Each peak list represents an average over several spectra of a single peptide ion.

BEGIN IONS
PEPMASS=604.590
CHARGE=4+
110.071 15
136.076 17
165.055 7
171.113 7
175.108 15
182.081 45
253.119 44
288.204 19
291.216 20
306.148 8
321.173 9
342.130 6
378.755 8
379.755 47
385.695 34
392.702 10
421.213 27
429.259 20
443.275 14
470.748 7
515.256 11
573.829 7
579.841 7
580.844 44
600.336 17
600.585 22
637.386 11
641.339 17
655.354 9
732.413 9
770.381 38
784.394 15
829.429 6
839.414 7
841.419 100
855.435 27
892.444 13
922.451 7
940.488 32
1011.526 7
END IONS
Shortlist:
* [+144.1021]-LK[+144.1021]IDISSDIIHC[+57.0215]NNNVK[+144.1021]: fairly high
Mods: an iTRAQ 4-plex tag on the N-terminus, an iTRAQ 4-plex tag on K2, carbamidomethylation on C12 and an iTRAQ 4-plex tag on K17
Formula: C96[13C]9H179N28[15N]3O31S
Calculated mass: 2414.3317 Da
Share of listed intensity explained: 27%
Backbone bonds with an ion: 7 of 16
Residues the ladder does not order: L1-D4, I5-D8, N13-V16
Assignments:
b4(2+)	379.755
b8(2+)	580.844
parent-NH3(4+) iso1	600.585
y1	291.216
parent-NH3(4+)	600.336
imm H	110.071
y6	892.444
b9(2+)	637.386
y7(2+)	515.256
y5	732.413
y13(2+)	829.429

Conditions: The specimen is from Plasmodium falciparum. The fragmentation method was HCD.